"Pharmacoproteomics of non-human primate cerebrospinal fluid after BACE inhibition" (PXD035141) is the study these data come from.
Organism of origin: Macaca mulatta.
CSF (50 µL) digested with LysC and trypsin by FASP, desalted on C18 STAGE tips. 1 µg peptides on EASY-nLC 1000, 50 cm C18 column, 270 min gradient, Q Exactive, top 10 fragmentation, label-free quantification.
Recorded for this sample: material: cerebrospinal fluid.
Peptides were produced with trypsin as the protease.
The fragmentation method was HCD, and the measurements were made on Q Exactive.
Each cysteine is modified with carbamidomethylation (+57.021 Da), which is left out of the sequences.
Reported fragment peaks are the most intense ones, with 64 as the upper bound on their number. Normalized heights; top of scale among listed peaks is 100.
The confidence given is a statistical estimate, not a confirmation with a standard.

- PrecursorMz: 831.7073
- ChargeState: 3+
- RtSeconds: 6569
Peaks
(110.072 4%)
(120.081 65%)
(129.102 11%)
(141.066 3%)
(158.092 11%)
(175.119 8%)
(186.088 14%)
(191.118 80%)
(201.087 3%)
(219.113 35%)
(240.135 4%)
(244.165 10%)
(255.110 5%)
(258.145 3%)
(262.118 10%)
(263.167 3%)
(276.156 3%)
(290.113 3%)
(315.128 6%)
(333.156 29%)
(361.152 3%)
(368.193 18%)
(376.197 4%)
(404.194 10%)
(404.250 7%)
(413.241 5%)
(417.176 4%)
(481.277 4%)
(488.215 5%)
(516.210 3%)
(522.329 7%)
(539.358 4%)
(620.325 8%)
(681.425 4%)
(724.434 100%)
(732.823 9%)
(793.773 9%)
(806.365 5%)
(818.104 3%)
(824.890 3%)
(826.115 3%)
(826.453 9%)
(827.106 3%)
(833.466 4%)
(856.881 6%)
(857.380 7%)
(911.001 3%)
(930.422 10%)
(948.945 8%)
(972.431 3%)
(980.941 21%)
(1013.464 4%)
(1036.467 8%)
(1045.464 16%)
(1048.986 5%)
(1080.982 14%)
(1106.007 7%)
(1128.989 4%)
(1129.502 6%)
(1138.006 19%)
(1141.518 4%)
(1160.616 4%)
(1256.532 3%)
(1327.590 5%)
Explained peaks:
* 276.156 = y2 +EK
* 404.250 = y3 +K
* 620.325 = y5 +SE
* 1141.518 = y9
* 1327.590 = y11 +AD
* 732.823 = y12++ +H
* 806.365 = y13++ +F
* 856.881 = y14++ +T
* 930.422 = y15++ +F
* 980.941 = y16++ +T
* 1045.464 = y17++ +E
* 1080.982 = y18++ +A
* 1138.006 = y19++ +N
* 219.113 = b2 +AF
* 333.156 = b3 +N
* 404.194 = b4 +A
* 129.102 = y1-H2O
* 258.145 = y2-H2O
* 824.890 = y14-CH4SO++
* 948.945 = y16-CH4SO++
* 972.431 = y16-NH3++
* 1013.464 = y17-CH4SO++
* 1036.467 = y17-H2O++
* 1048.986 = y18-CH4SO++
* 1106.007 = y19-CH4SO++
* 1128.989 = y19-H2O++
* 1129.502 = y19-NH3++
* 516.210 = b5-NH3
* 191.118 = a2
* 376.197 = a4
* 158.092 = internal-NA-CO
* 186.088 = internal-NA
* 201.087 = internal-AE
* 262.118 = internal-FN
* 315.128 = internal-NAE
* 110.072 = immonium H
* 120.081 = immonium F
* 857.380 = y14++ 13C
First choice: AFNAETFTFHADM(ox)CTLSEKEK
How sure: 99%
PTMs: oxidation on M13; Molecular formula: C108H161N27O37S2; Mass error: +0.5 ppm; Intensity explained: 67%; Observed mass: 2492.100 Da; Residues the ladder does not order: A1-F2, A11-D12, M13-L16, S17-E18, E20-K21